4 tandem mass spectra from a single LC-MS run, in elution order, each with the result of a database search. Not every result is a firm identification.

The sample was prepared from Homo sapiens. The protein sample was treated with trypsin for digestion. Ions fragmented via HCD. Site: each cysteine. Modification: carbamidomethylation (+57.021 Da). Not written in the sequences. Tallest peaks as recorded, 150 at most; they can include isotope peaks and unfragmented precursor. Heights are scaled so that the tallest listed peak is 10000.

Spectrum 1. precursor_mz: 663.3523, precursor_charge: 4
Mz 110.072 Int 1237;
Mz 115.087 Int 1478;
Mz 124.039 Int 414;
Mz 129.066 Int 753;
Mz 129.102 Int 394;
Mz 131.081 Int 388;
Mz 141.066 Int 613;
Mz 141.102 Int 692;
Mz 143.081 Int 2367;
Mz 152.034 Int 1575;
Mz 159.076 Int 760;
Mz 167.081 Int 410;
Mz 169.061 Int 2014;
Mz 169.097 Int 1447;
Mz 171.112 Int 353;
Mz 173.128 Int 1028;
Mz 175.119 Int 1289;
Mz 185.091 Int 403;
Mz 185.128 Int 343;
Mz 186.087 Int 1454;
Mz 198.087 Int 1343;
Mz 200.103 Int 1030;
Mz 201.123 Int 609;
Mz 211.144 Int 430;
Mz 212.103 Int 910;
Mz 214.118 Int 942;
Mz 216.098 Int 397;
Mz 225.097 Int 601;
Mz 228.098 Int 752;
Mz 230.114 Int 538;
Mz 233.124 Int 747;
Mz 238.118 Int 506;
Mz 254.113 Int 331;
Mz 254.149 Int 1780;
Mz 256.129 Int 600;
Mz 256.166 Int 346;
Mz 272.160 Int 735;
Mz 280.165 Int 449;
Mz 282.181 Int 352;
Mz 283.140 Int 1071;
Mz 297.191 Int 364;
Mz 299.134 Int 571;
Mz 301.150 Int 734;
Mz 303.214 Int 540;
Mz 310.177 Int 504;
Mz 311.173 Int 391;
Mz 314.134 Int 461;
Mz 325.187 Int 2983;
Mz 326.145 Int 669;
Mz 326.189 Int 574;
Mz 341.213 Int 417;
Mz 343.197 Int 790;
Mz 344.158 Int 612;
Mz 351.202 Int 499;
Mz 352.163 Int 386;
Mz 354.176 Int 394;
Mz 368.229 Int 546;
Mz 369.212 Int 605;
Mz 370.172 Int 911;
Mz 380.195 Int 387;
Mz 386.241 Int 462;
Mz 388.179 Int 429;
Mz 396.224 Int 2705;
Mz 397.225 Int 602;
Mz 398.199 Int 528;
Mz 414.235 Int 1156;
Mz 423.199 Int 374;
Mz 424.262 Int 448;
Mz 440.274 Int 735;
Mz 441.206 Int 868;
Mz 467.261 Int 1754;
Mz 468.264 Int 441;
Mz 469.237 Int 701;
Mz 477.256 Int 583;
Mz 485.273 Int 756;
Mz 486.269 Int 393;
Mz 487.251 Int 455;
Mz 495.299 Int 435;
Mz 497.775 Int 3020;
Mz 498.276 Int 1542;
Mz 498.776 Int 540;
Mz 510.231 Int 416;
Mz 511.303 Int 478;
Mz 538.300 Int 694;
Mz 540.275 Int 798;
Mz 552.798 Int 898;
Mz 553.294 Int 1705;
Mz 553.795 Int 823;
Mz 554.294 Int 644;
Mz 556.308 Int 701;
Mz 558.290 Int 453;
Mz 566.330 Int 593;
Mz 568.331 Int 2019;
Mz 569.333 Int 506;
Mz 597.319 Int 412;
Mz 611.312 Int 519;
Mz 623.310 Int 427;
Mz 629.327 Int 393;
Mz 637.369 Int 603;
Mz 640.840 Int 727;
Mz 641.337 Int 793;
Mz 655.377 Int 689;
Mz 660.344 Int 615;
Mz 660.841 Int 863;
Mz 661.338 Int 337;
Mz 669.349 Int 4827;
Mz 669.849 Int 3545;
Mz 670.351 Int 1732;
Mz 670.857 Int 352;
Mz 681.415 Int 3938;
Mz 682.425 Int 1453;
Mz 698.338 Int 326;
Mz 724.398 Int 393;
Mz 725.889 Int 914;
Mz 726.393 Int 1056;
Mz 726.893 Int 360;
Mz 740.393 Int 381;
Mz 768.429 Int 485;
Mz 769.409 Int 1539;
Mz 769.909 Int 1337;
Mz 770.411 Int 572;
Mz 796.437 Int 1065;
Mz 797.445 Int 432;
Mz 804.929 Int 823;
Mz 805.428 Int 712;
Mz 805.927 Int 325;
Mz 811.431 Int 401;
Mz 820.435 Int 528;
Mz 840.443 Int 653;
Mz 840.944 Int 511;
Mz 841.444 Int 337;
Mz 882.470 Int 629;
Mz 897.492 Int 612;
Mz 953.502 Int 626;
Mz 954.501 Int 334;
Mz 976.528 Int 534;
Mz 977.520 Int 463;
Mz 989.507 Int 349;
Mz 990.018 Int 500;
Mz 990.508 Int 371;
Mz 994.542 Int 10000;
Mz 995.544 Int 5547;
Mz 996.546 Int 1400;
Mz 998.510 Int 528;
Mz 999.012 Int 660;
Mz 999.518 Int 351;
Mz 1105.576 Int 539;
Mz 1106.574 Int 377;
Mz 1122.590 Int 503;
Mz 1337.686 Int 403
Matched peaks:
y(1) 175.12
y(2) 303.21
y(3) 440.27
y(4) 511.30
y(5) 568.33
y(6) 681.42
y(6)²⁺ 341.21
y(7) 796.44
y(8) 897.49
y(9) 994.54
y(9)²⁺ 497.78
y(10) 1122.59
y(11)²⁺ 597.32
y(12)²⁺ 640.84
y(13) 1337.69
y(13)²⁺ 669.35
y(14)²⁺ 725.89
y(15)²⁺ 769.41
y(16)²⁺ 804.93
y(17)²⁺ 840.44
y(21)²⁺ 998.51
b(2) 143.08
b(3) 214.12
b(4) 301.15
b(5) 414.24
b(6) 485.27
b(7) 556.31
b(8) 655.38
y(9)-H2O 976.53
y(10)-NH3 1105.58
y(10)-H2O²⁺ 552.80
y(10)-NH3²⁺ 553.29
y(13)-H2O²⁺ 660.34
y(13)-NH3²⁺ 660.84
y(21)-H2O²⁺ 989.51
b(4)-H2O 283.14
b(5)-H2O 396.22
b(6)-H2O 467.26
b(7)-H2O 538.30
b(8)-H2O 637.37
b(9)-H2O 724.40
b(11)-H2O 882.47
b(12)-H2O 953.50
a(2) 115.09
a(5) 386.24
int(GA) 129.07
int(AS-CO) 131.08
int(AS-H2O) 141.07
int(AS) 159.08
int(AV) 171.11
int(SL-CO) 173.13
int(LA) 185.13
int(GSA-H2O) 198.09
int(AQ) 200.10
int(SL) 201.12
int(AAS-H2O) 212.10
int(GSA) 216.10
int(AAS) 230.11
int(ASL-H2O) 254.15
int(LAA) 256.17
int(ASL) 272.16
int(PTD) 314.13
int(AASL) 343.20
int(GSAQ) 344.16
immonium H 110.07
b(5)-H2O 13C 397.23
b(6)-H2O 13C 468.26
y(9)²⁺ 13C 498.28
y(9)²⁺ 13C2 498.78
y(10)-NH3²⁺ 13C 553.80
y(10)-NH3²⁺ 13C2 554.29
y(5) 13C 569.33
y(12)²⁺ 13C 641.34
y(13)-NH3²⁺ 13C 661.34
y(13)²⁺ 13C 669.85
y(13)²⁺ 13C2 670.35
y(13)²⁺ 13C3 670.86
y(6) 13C 682.43
y(14)²⁺ 13C 726.39
y(14)²⁺ 13C2 726.89
y(15)²⁺ 13C 769.91
y(15)²⁺ 13C2 770.41
y(7) 13C 797.45
y(16)²⁺ 13C 805.43
y(16)²⁺ 13C2 805.93
y(17)²⁺ 13C 840.94
y(17)²⁺ 13C2 841.44
b(12)-H2O 13C 954.50
y(21)-H2O²⁺ 13C 990.02
y(9) 13C 995.54
y(9) 13C2 996.55
y(21)²⁺ 13C 999.01
y(21)²⁺ 13C2 999.52
y(10)-NH3 13C 1106.57
Best match: AAASLAAVSGTAAASLGSAQPTDLGAHKR, confident, 99%
Share of listed intensity explained: 74%

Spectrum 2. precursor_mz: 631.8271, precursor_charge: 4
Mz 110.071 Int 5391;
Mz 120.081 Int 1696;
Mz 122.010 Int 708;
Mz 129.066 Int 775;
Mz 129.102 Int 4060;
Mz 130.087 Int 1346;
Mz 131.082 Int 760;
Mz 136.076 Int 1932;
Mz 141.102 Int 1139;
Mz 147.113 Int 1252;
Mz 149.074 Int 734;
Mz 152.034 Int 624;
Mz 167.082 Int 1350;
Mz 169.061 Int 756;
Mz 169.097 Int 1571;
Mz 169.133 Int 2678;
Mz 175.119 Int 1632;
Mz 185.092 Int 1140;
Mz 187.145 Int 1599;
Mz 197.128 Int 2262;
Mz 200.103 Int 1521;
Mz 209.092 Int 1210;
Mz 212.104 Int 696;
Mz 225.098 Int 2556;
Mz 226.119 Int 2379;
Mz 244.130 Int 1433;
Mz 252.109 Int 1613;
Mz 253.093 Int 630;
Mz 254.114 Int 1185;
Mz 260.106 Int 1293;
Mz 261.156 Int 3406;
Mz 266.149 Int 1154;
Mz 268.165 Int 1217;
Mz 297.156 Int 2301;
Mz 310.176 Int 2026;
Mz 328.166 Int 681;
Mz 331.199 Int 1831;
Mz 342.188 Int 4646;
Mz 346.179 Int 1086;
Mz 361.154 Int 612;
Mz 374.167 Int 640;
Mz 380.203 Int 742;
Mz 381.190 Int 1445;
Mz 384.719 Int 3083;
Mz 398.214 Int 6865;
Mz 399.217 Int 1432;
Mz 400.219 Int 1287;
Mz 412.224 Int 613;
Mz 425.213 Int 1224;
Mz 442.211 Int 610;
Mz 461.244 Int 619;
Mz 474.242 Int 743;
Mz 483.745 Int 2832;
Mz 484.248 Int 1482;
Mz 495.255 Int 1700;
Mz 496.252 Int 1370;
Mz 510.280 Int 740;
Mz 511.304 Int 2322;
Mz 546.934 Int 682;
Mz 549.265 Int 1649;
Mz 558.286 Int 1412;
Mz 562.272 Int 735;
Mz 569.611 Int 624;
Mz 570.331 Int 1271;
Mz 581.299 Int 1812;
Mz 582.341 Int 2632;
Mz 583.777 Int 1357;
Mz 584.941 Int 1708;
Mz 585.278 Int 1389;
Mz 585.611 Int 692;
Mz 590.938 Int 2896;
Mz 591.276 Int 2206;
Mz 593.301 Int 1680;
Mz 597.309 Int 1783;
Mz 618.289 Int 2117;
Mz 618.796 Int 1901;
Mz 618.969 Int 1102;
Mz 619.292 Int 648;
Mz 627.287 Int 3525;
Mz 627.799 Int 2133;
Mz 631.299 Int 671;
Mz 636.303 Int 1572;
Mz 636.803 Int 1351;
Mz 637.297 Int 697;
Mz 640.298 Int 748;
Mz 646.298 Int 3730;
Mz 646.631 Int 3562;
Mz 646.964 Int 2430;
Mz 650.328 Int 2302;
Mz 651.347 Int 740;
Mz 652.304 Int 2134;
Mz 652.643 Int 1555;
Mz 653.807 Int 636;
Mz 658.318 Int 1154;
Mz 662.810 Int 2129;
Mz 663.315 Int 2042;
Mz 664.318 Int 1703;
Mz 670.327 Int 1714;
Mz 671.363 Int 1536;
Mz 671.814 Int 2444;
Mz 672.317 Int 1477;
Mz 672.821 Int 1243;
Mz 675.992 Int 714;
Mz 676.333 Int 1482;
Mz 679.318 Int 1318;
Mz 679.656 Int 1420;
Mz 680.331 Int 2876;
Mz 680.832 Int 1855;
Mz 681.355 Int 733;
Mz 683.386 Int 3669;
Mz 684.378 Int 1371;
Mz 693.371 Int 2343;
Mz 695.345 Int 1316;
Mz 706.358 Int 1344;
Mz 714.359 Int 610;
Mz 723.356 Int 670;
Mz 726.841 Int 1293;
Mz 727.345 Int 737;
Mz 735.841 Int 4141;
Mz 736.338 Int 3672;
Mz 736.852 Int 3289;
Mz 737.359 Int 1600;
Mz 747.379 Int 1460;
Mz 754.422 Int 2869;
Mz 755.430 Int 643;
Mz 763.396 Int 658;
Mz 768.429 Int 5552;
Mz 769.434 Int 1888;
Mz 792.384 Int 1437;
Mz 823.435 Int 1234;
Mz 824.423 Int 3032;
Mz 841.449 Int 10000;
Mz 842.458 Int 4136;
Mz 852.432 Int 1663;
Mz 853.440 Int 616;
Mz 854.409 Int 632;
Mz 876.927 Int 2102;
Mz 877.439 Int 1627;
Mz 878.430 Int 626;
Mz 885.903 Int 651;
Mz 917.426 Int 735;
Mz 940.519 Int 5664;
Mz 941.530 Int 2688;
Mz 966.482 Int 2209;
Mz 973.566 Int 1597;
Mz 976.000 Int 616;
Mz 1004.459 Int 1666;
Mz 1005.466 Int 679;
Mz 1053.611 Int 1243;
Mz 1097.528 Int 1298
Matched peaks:
y(1) 147.11
y(2) 261.16
y(2)²⁺ 131.08
y(3) 398.21
y(4) 511.30
y(5) 582.34
y(6) 683.39
y(7) 754.42
y(8) 841.45
y(9) 940.52
y(10) 1053.61
b(2) 244.13
b(6) 693.37
b(7) 824.42
b(9) 966.48
b(9)²⁺ 483.75
b(10) 1097.53
b(10)²⁺ 549.27
b(12)²⁺ 636.30
b(13)²⁺ 671.81
b(14)²⁺ 735.84
b(15)²⁺ 792.38
y(1)-H2O 129.10
y(1)-NH3 130.09
y(3)-H2O 380.20
y(3)-NH3 381.19
y(8)-H2O 823.44
y(8)-H2O²⁺ 412.22
y(19)-NH3²⁺ 976.00
b(2)-H2O 226.12
b(3)-H2O 297.16
b(6)-NH3 676.33
b(8)-H2O 877.44
b(11)-H2O²⁺ 583.78
b(12)-H2O²⁺ 627.29
b(13)-H2O²⁺ 662.81
b(14)-H2O²⁺ 726.84
b(17)-NH3²⁺ 876.93
int(AQ) 200.10
int(HN) 252.11
int(AAMS) 361.15
int(SSAQ) 374.17
int(SAQI) 400.22
immonium H 110.07
y(3) 13C 399.22
b(9)²⁺ 13C 484.25
b(12)²⁺ 13C 636.80
b(13)-H2O²⁺ 13C 663.32
b(13)²⁺ 13C 672.32
b(13)²⁺ 13C2 672.82
b(14)-H2O²⁺ 13C 727.35
b(14)²⁺ 13C 736.34
y(7) 13C 755.43
y(8) 13C 842.46
y(9) 13C 941.53
Best match: DKALQHMAAMSSAQIVSATAIHNK selected as M+1, probable, 90%
Share of listed intensity explained: 47%

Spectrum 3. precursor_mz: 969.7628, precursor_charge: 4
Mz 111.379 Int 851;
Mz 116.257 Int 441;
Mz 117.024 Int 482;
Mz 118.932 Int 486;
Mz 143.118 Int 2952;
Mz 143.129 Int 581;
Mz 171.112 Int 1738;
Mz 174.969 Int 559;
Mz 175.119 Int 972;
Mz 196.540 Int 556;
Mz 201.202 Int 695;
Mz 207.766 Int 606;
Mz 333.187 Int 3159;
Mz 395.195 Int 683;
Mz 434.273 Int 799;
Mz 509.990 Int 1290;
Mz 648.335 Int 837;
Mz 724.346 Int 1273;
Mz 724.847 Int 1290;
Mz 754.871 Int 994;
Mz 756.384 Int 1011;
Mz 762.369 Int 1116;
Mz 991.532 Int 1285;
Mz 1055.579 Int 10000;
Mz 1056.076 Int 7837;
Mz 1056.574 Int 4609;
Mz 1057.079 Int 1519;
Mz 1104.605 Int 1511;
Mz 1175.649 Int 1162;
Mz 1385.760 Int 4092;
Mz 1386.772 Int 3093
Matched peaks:
y(1) 175.12
y(3) 333.19
y(6) 648.34
y(7) 762.37
y(9) 991.53
y(10) 1104.61
y(11) 1175.65
y(13) 1385.76
y(20)²⁺ 1055.58
b(2) 171.11
a(2) 143.12
y(20)²⁺ 13C 1056.08
y(20)²⁺ 13C2 1056.57
y(20)²⁺ 13C3 1057.08
y(13) 13C 1386.77
Best match: AVAPTMSLHGSHLYTSLPSLGLEQPLALTKNSLDASR, probable, 90%
Share of listed intensity explained: 78%

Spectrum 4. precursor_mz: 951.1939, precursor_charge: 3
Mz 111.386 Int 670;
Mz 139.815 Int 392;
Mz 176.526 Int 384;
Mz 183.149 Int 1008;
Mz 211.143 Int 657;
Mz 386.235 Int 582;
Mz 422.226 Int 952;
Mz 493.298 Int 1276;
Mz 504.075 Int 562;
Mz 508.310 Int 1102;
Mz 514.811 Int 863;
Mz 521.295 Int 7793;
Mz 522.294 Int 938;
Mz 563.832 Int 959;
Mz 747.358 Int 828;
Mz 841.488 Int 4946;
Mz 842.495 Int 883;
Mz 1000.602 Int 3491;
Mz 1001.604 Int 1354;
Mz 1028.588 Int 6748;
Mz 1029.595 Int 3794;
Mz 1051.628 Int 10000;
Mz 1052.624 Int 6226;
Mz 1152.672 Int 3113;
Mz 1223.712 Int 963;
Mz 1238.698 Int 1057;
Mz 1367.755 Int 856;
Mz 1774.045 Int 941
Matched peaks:
y(9) 841.49
y(11) 1051.63
y(12) 1152.67
y(13) 1223.71
y(15) 1367.76
b(4) 422.23
b(5) 521.30
b(10) 1028.59
a(5) 493.30
a(10) 1000.60
int(PL-CO) 183.15
int(PL) 211.14
int(PPTLV) 508.31
b(5) 13C 522.29
y(9) 13C 842.50
a(10) 13C 1001.60
b(10) 13C 1029.60
y(11) 13C 1052.62
Best match: RGHAVPPTLVPLMN(deam)GSATPLPTALGLGGR, likely, 65%; RGHAVPPTLVPLMNGSATPLPTALGLGGR selected as M+1, unlikely, 25%
The 1 Da shift has two readings: isotope or deamidation.